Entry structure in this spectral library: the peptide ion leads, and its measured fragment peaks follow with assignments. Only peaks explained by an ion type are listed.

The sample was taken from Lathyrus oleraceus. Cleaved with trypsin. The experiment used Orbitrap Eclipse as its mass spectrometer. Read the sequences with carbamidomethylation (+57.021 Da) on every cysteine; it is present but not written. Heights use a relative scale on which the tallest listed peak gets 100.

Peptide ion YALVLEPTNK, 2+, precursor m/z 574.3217
84.081 1 Imm-K-NH3
86.096 9 Imm-L/I
129.102 6 y1-H2O
130.086 1 y1-NH3
136.075 47 Imm-Y
147.113 2 y1
157.133 3 internal-AL-CO
171.113 1 internal-PT-CO
181.097 1 internal-PT-H2O
185.128 2 internal-AL
185.165 22 internal-LV-CO
199.108 2 internal-PT
207.113 65 a2
213.160 10 internal-LV
215.139 2 internal-LE-CO
235.108 69 b2
243.136 3 internal-LE
244.129 3 y2-NH3
261.156 12 y2
284.197 4 internal-ALV
295.141 3 internal-PTN-H2O
313.151 5 internal-PTN
326.244 2 internal-LVL
342.202 2 internal-VLE
344.193 2 y3-H2O
345.177 1 y3-NH3
348.192 37 b3
362.204 5 y3
397.282 1 internal-ALVL
419.266 7 a4
441.246 13 y4-H2O
442.230 11 y4-NH3
447.261 6 b4
455.288 2 internal-LVLE
459.257 100 y4
570.289 18 y5-H2O
588.300 21 y5
683.372 2 y6-H2O
684.357 2 y6-NH3
701.383 79 y6
782.441 1 y7-H2O
800.451 51 y7
913.535 38 y8
984.569 12 y9
Certainty: 0.99

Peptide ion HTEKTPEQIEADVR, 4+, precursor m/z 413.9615
102.055 7 Imm-E
110.071 20 Imm-H
158.092 7 y1-NH3
175.119 27 y1
199.107 8 internal-TP
227.103 14 internal-PE
239.114 11 b2
257.161 7 y2-NH3
274.187 100 y2
355.162 11 internal-PEQ
368.158 3 b3
372.189 2 y3-NH3
389.213 20 y3
403.195 5 b7-H2O 2+
412.203 8 b7 2+
460.251 28 y4
467.224 13 b8-H2O 2+
467.720 15 b8-NH3 2+
476.229 13 b8 2+
496.249 3 b4
523.766 3 b9-H2O 2+
532.770 4 b9 2+
571.283 18 y5-H2O
579.287 3 y10 2+
589.292 12 y5
597.296 3 b5
690.329 10 b12 2+
Certainty: 0.99

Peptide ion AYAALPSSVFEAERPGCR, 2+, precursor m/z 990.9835
136.075 8 Imm-Y
175.119 15 y1
207.112 20 a2
235.108 27 b2
256.167 5 internal-AAL
306.145 92 b3
349.187 13 a4
377.182 80 b4
419.228 10 internal-YAAL
447.227 5 internal-VFEA
462.273 22 a5
472.195 5 y4-NH3
489.224 63 y4
490.265 22 b5
610.796 6 y10 2+
645.324 23 y5
654.316 6 y11 2+
737.841 17 y13-NH3 2+
746.354 82 y13 2+
802.896 26 y14 2+
828.385 9 y7-NH3
838.415 26 y15 2+
845.405 21 y7
873.934 22 y16 2+
957.424 10 y8-NH3
981.979 50 precursor-H2O 2+
982.466 15 precursor-NH3 2+
1104.490 16 y9-NH3
1290.583 9 y11-NH3
1473.697 7 y13-H2O
1474.673 100 y13-NH3
1491.701 77 y13
1492.734 38 b14
Certainty: 0.99

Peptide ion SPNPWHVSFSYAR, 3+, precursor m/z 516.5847
110.071 18 Imm-H
120.081 45 Imm-F
136.075 10 Imm-Y
157.097 32 a2
159.091 8 Imm-W
167.081 8 b2-H2O
175.119 12 y1
184.108 7 internal-PN-CO
185.092 15 b2
209.140 6 internal-HV-CO
212.103 19 internal-PN
237.135 5 internal-HV
256.144 8 internal-PW-CO
282.109 5 b3-NH3
284.140 9 internal-PW
324.147 6 internal-WH
360.167 6 b6 2+
398.182 7 internal-NPW
409.220 10 y3
421.199 16 internal-PWH
483.744 33 y8 2+
487.574 9 y12 3+
496.252 26 y4
520.268 4 internal-PWHV
568.271 7 y9-NH3 2+
576.784 10 y9 2+
607.297 5 internal-PWHVS
616.304 7 y10-H2O 2+
625.310 40 y10 2+
632.297 8 internal-PNPWH
643.320 27 y5
673.823 7 y11-NH3 2+
682.333 18 y11 2+
719.327 8 b6
730.353 100 y6
829.420 59 y7
966.479 45 y8
1152.558 7 y9
Certainty: 0.99